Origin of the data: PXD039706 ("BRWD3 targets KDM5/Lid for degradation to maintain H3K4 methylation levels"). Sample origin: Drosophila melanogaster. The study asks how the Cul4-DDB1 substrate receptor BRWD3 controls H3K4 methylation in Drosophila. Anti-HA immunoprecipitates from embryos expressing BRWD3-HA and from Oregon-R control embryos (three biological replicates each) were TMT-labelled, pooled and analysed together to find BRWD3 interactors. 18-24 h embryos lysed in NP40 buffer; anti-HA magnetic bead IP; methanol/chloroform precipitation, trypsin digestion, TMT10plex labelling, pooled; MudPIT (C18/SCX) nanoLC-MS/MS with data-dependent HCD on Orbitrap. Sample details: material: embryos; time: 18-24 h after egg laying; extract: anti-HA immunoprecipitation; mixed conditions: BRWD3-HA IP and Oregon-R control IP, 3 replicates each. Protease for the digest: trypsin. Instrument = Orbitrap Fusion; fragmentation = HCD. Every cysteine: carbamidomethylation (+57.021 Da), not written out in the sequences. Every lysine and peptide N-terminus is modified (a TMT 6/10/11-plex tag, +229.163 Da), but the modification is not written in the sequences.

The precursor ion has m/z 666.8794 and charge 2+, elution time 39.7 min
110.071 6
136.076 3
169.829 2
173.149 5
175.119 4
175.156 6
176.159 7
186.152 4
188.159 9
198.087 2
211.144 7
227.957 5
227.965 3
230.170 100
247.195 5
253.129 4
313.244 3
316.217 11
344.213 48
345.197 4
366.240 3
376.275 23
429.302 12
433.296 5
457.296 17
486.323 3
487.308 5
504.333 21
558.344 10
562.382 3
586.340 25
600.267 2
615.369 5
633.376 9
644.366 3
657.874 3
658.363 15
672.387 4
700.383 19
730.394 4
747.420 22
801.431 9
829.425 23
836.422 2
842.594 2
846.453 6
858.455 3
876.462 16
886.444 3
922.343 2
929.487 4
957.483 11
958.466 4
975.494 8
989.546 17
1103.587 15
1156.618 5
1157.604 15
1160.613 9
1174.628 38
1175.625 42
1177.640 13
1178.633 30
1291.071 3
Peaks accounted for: 230.170 whole tag, 316.217 a1, 344.213 b1, 376.275 y1, 429.302 a2, 457.296 b2, 486.323 y2-H2O, 487.308 y2-NH3, 504.333 y2, 558.344 a3, 586.340 b3, 615.369 y3-H2O, 633.376 y3, 657.874 p-H2O(2+), 658.363 p-NH3(2+), 672.387 a4, 700.383 b4, 730.394 y4-NH3, 747.420 y4, 801.431 a5, 829.425 b5, 858.455 y5-H2O, 876.462 y5, 929.487 a6, 957.483 b6, 989.546 y6
Proposed peptide: NLENEQK, confident
Monoisotopic mass: 1331.7451 Da
Error: -0.6 ppm
Cleavages seen: 6 of 6
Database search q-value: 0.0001
Protein: Rho-associated protein kinase (Rok, Q9U779)
Organism: Drosophila melanogaster
Observed mass: 1331.744 Da
Residues the ladder does not order: none